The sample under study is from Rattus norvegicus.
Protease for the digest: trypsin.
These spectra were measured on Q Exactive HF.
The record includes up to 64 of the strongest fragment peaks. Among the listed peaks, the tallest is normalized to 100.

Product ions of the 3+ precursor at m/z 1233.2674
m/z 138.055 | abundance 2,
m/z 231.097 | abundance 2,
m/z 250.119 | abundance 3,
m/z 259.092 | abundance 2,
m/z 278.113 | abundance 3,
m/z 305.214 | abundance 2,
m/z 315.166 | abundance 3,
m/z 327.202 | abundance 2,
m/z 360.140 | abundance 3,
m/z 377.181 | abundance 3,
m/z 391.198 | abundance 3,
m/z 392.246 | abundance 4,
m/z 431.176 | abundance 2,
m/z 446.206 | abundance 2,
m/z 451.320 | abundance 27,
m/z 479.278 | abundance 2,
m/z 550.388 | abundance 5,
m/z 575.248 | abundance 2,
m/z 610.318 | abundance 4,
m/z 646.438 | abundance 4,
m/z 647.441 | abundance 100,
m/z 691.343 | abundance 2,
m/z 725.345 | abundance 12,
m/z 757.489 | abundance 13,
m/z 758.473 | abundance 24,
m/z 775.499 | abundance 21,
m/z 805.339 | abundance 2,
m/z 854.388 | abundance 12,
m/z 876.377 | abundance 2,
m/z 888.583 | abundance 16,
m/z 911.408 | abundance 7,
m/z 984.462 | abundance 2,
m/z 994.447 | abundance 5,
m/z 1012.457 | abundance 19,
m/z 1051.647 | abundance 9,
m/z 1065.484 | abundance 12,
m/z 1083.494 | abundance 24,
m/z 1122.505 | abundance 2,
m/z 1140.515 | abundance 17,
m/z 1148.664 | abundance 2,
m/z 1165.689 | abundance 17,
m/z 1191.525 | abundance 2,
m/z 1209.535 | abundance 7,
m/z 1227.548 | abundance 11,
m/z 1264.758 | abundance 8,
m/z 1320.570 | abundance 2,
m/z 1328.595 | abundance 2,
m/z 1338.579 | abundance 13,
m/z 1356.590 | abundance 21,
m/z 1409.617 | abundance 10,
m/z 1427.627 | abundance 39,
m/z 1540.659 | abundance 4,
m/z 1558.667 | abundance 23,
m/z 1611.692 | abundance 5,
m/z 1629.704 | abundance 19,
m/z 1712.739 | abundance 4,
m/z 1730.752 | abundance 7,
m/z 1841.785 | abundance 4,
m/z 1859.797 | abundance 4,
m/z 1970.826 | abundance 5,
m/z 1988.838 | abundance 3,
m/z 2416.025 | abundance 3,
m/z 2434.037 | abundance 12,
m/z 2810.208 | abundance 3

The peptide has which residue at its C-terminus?
That is lysine (K).

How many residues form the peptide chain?
Its length is 29 residues.

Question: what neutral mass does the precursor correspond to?
Subtract 1.00728 from the m/z and multiply the result by 3: 3696.780 Da.

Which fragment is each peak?
* 451.320 = y1 +K(+304.21)
* 550.388 = y2 +V
* 647.441 = y3 +P
* 775.499 = y4 +Q
* 888.583 = y5 +I
* 1051.647 = y6 +Y
* 1165.689 = y7 +N
* 1264.758 = y8 +V
* 392.246 = b1 +(+304.21)-S
* 479.278 = b2 +S
* 610.318 = b3 +M
* 725.345 = b4 +D
* 854.388 = b5 +E
* 911.408 = b6 +G
* 1012.457 = b7 +T
* 1083.494 = b8 +A
* 1140.515 = b9 +G
* 1227.548 = b10 +S
* 1356.590 = b11 +E
* 1427.627 = b12 +A
* 1558.667 = b13 +M
* 1629.704 = b14 +A
* 1730.752 = b15 +T
* 1859.797 = b16 +E
* 1988.838 = b17 +E
* 2434.037 = b21
* 2810.208 = b24 +VNY
* 757.489 = y4-H2O
* 758.473 = y4-NH3
* 1148.664 = y7-NH3
* 994.447 = b7-H2O
* 1065.484 = b8-H2O
* 1122.505 = b9-H2O
* 1209.535 = b10-H2O
* 1338.579 = b11-H2O
* 1409.617 = b12-H2O
* 1540.659 = b13-H2O
* 1611.692 = b14-H2O
* 1712.739 = b15-H2O
* 1841.785 = b16-H2O
* 1970.826 = b17-H2O
* 2416.025 = b21-H2O
* 984.462 = a7
* 1328.595 = a11
* 231.097 = internal-TE
* 250.119 = internal-NY-CO
* 259.092 = internal-EE
* 278.113 = internal-NY
* 315.166 = internal-SNL
* 327.202 = internal-NLV
* 360.140 = internal-TEE
* 377.181 = internal-VNY
* 391.198 = internal-NYI
* 431.176 = internal-ATEE
* 446.206 = internal-MSNL
* 305.214 = intact tag

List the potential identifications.
(+304.21)-SSMDEGTAGSEAMATEEMSNLVNYIQPVK(+304.21) [99%]

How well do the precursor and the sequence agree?
The m/z calculates to 1233.2679, so the error is -0.4 ppm.

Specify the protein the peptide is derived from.
1-phosphatidylinositol 4,5-bisphosphate phosphodiesterase beta-1 (Plcb1, P10687), residues 523 to 551.